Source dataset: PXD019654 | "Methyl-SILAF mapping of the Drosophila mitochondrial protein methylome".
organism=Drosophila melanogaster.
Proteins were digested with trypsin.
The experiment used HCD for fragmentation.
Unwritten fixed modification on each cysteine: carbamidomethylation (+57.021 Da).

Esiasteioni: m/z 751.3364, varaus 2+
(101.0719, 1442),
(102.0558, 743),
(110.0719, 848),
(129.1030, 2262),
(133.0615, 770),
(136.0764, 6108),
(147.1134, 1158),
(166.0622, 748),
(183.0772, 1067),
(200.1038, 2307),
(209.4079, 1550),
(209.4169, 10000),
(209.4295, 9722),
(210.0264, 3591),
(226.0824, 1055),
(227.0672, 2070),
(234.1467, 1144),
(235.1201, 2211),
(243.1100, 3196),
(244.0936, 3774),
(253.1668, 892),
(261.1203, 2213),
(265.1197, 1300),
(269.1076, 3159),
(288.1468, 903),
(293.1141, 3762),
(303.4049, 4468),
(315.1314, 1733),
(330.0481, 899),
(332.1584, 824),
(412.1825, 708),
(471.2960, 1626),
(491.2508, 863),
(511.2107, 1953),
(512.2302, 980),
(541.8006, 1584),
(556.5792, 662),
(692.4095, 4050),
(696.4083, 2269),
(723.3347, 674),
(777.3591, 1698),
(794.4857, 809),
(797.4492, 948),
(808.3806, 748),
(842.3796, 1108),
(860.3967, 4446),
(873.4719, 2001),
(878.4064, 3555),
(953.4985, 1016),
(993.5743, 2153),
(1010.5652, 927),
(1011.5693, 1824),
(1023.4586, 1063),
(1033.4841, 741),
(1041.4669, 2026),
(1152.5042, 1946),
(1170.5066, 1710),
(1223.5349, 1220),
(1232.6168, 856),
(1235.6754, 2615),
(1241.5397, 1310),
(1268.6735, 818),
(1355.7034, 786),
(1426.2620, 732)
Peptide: HPAQDDLTYEAQN [very high, 99%]
PTMs: none; Molecular formula: C63H92N18O25; Precursor error: +6.8 ppm; Share of listed intensity explained: 35%; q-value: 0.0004
Peak assignments:
immonium Q	101.0719
immonium E	102.0558
immonium H	110.0719
y1	133.0615
immonium Y	136.0764
b2	235.1201
y2-18	243.1100
y2-17	244.0936
y2	261.1203
b3-18	288.1468
y3-17	315.1314
y3	332.1584
PAQD internal	412.1825
b9-18(2+)	512.2302
b7	777.3591
b8-18	860.3967
b8	878.4064
b9-18	1023.4586
b9	1041.4669
b10-18	1152.5042
b10	1170.5066
b11-18	1223.5349
b11	1241.5397